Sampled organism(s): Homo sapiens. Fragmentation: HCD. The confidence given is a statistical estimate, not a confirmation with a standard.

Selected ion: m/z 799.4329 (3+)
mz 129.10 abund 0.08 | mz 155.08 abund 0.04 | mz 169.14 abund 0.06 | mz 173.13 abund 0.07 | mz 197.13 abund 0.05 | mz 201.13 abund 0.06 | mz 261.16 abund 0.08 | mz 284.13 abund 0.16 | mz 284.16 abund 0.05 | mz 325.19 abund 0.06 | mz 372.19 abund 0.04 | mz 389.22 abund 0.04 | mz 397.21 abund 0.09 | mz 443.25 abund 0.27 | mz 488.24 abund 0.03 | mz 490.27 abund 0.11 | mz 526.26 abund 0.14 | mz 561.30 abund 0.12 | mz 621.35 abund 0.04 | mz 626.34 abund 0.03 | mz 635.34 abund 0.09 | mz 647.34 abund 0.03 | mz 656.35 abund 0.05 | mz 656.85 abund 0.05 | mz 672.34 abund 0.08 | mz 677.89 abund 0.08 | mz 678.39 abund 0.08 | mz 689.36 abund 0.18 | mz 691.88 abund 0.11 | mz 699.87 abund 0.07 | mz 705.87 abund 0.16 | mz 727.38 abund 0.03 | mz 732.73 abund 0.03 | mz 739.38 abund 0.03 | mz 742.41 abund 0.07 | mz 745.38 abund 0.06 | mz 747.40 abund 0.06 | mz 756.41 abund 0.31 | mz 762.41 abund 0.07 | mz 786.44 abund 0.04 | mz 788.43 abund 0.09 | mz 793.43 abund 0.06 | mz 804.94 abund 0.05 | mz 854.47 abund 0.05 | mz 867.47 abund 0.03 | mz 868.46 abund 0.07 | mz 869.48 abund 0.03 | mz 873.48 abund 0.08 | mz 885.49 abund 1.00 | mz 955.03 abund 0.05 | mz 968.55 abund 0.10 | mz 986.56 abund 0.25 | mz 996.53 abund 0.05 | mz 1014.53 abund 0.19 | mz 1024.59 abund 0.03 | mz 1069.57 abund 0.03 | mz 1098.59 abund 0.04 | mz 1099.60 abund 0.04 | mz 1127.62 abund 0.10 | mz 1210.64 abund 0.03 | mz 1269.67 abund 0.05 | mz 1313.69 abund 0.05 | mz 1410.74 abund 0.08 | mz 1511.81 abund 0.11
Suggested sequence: LSTGEKEKLPGELEPVQATQNK
Posterior probability: 0.99
Modifications: none | Formula: C103H174N28O37 | Monoisotopic mass: 2395.2595 Da | Intensity explained: 88% | Order not shown by the fragments: L1-S2, T3-E5, K6-E7, G11-E12, N21-K22
Fragment matches: y2 (261.16), y3 (389.22), y4 (490.27), y5 (561.30), y6 (689.36), y7 (788.43), y8 (885.49), y8 2+ (443.25), y9 (1014.53), y10 (1127.62), y12 (1313.69), y13 (1410.74), y13 2+ (705.87), y14 2+ (762.41), y17 2+ (955.03), y20 2+ (1098.59), y20 3+ (732.73), b2 (201.13), b5 (488.24), b7 (745.38), b8 (873.48), b9 (986.56), b12 (1269.67), b12 2+ (635.34), b13 2+ (691.88), b14 (1511.81), b14 2+ (756.41), b15 2+ (804.94), b16 2+ (854.47), y1-H2O (129.10), y3-NH3 (372.19), y6-NH3 (672.34), y8-H2O (867.47), y8-NH3 (868.46), y9-H2O (996.53), b3-H2O (284.16), b9-H2O (968.55), b12-H2O 2+ (626.34), b14-H2O 2+ (747.40), a2 (173.13), parent-H2O 3+ (793.43), PG internal (155.08), PV-CO internal (169.14), PV internal (197.13), PGE internal (284.13), PVQ internal (325.19), LPGE internal (397.21), PGELE internal (526.26)